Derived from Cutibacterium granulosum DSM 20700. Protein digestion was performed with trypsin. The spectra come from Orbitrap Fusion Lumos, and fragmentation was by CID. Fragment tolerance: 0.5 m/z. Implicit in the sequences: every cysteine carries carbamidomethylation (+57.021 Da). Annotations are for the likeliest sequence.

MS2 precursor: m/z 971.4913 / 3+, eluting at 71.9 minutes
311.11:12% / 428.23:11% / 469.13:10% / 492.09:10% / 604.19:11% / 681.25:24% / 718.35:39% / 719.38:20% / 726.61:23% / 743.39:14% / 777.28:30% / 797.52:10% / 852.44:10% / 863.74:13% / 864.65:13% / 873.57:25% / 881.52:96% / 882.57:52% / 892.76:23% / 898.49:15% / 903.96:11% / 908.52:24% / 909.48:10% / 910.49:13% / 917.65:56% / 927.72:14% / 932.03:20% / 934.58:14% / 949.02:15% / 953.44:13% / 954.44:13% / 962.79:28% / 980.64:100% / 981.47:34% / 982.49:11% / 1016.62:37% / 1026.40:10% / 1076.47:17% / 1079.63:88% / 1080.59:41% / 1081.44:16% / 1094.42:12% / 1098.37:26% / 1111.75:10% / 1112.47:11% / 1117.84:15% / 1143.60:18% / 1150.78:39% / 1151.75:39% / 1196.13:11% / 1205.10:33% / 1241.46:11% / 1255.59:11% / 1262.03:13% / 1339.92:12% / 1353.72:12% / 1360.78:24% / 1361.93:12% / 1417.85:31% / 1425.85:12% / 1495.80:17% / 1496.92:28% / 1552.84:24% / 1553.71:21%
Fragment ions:
y13++ 681.25
y7 718.35
y7 iso1 719.38
b15++ 777.28
y8 881.52
y8 iso1 882.57
b18-H2O++ 908.52
b18++ 917.65
y9 980.64
y9 iso1 981.47
b20++ 1016.62
y10 1079.63
y10 iso1 1080.59
b21++ 1098.37
b10 1143.60
y11 1150.78
b23++ 1205.10
b12 1353.72
y13 1360.78
y13 iso1 1361.93
y14 1417.85
b14 1495.80
b15 1552.84
b15 iso1 1553.71
Assignment: TTCGTDAWHLPLAAGPIAVVYNVDGVSK
Estimated confidence: 90%
Competing matches: none
Mods: only the fixed ones
Molecular formula: C130H202N34O40S
Error: -0.6 ppm
Cleavages seen: 10 of 27
Taxon: Cutibacterium granulosum
Neutral mass: 2911.452 Da
Order taken from the database: T1-L10, P11-L12, P16-I17, N22-V23, D24-K28